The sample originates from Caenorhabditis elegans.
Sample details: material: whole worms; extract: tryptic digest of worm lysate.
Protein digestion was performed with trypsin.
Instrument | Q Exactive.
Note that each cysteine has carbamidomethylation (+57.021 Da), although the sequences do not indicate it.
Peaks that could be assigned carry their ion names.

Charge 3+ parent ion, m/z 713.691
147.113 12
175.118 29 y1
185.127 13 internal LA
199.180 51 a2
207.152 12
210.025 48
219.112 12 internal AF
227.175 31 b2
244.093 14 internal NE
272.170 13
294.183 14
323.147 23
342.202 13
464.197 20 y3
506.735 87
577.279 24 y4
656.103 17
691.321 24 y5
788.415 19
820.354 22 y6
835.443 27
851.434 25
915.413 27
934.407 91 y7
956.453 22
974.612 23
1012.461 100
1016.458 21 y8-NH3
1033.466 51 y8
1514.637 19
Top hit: ILAFFAASDGIVNENLCER
How sure: 90%
Other contenders: nothing close
Modified residues: only the fixed ones
Chemical formula: C94H147N25O30S
Calculated mass: 2138.0466 Da
Bonds covered: 8 of 18
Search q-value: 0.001
Organism: Caenorhabditis elegans
Neutral mass: 2138.051 Da
Order not fixed by the main ion series: A3-I11, C17-E18